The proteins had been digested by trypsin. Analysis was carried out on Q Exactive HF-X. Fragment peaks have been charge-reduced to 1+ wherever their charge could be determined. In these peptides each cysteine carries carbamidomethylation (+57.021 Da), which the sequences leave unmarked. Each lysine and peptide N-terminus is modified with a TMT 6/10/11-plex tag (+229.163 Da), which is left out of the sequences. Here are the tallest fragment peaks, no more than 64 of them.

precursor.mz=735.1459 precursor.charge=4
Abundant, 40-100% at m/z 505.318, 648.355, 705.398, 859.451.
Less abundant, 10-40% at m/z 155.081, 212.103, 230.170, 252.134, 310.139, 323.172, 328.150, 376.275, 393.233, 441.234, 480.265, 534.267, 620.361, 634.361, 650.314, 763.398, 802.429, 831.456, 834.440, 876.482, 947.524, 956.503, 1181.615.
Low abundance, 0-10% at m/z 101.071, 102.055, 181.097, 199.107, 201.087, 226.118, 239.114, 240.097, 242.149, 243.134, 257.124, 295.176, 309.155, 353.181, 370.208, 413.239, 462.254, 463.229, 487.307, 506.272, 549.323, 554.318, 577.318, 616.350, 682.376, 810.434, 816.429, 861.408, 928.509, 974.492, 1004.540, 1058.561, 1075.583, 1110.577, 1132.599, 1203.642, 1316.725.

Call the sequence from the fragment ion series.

In neutral form, the 4+ precursor at m/z 735.1459 has a mass of 2936.554 Da.

y ladder, starting at 19.018 for water plus a proton, read from the C-terminus:
y1 376.275: +357.257 = K(+229.16)
y2 505.318: +129.043 = E
y3 634.361: +129.043 = E
y4 705.398: +71.037 = A
y5 834.440: +129.042 = E
y6 947.524: +113.084 = L/I
y7 1075.583: +128.059 = Q
y8 1203.642: +128.059 = Q
y9 1316.725: +113.083 = L/I
Between the last y ion and the whole peptide (MH+): 1620.84 = a gap of unknown composition

Stepping through the b ions from the N-terminus, beginning from a proton (1.007):
b1 393.233: +392.226 = Y with the terminal +229.16
b2 480.265: +87.032 = S
b3 577.318: +97.053 = P
b4 648.355: +71.037 = A
b6 802.429: +154.074 = a gap that may be G + P (this step gives no order)
b7 859.451: +57.022 = G
b8 956.503: +97.052 = P
b10 1110.577: +154.074 = a gap that may be G + P (this step gives no order)
b11 1181.615: +71.038 = A

Given the precursor mass, the b ion at 1181.615 and the y ion at 1316.725 break bonds that are 440.23 apart: a gap of unknown composition

So far the sequence reads YSPA<154.074>GP<154.074>A<440.23>LQQLEAEEK, with masses in place of the unread parts. Mass does not tell L from I, so L stands for either.

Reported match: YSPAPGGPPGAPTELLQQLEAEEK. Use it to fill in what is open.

PG weighs 154.074, for the gap of 154.074.
PG weighs 154.074, for the gap of 154.074.
PTEL weighs 440.227, for the gap of 440.23.
Peptide mass: 2936.554 Da (calculated).

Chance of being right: 0.99
Labelled peaks: {"101.071": "imm(Q)", "102.055": "imm(E)", "155.081": "int PG", "181.097": "int PT-H2O", "199.107": "int PT", "201.087": "int EA", "212.103": "int PGG", "226.118": "int APG", "230.170": "cleaved tag", "242.149": "int LQ", "243.134": "int EL", "252.134": "int GPP", "257.124": "int QQ", "309.155": "int PGGP", "310.139": "int PTE-H2O", "323.172": "int PAPG", "328.150": "int PTE", "353.181": "int SPAP", "370.208": "int LQQ", "376.275": "y1", "393.233": "b1", "441.234": "int PTEL", "462.254": "b2-H2O", "463.229": "int PGGPPG", "480.265": "b2", "487.307": "y2-H2O", "505.318": "y2", "549.323": "a3", "554.318": "int PTELL", "577.318": "b3", "616.350": "y3-H2O", "620.361": "a4", "634.361": "y3", "648.355": "b4", "682.376": "int PTELLQ", "705.398": "y4", "802.429": "b6", "816.429": "y5-H2O", "831.456": "a7", "834.440": "y5", "859.451": "b7", "928.509": "a8", "947.524": "y6", "956.503": "b8", "1058.561": "y7-NH3", "1075.583": "y7", "1110.577": "b10", "1181.615": "b11", "1203.642": "y8", "1316.725": "y9"}